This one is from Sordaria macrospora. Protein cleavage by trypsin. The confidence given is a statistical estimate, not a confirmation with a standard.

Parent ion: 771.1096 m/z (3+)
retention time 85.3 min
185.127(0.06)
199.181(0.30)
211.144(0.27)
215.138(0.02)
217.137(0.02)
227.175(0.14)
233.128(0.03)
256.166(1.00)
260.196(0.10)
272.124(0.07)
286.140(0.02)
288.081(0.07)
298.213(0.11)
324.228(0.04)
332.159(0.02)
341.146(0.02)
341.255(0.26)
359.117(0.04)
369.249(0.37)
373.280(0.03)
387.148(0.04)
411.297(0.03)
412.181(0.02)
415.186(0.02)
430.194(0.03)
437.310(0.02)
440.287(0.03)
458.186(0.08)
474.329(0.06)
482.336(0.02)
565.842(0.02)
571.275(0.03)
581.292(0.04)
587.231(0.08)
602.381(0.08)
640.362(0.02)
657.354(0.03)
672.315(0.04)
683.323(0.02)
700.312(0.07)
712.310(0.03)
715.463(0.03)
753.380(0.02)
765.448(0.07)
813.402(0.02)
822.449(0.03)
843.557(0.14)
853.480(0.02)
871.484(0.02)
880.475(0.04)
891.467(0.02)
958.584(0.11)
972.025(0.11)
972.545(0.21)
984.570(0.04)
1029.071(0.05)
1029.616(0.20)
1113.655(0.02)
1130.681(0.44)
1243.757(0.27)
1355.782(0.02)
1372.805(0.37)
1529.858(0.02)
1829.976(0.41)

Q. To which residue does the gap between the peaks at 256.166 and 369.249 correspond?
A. A gap of 113.083 fits leucine or isoleucine (L/I), residue mass 113.084.

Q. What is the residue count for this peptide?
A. 22 residues long.

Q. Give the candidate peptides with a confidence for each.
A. AALILADDGVEITADKIQTLIK (99%)

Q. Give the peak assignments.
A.
int AL: 185.127
int LI-CO: 199.181
int IT: 215.138
int LI: 227.175
b3+: 256.166
y2+: 260.196
int DGV: 272.124
int GVE: 286.140
int DDG: 288.081
int ALI: 298.213
a4+: 341.255
int ADDG: 359.117
b4+: 369.249
y3+: 373.280
int DDGV: 387.148
int ALIL: 411.297
y4+: 474.329
b5+: 482.336
y10++: 565.842
y5+: 602.381
y6+: 715.463
precursor-NH3+++: 765.448
y15++: 822.449
y7+: 843.557
y8+: 958.584
y18++: 972.025
y9+: 1029.616
y10-NH3+: 1113.655
y10+: 1130.681
y11+: 1243.757
y12-NH3+: 1355.782
y12+: 1372.805
y17+: 1829.976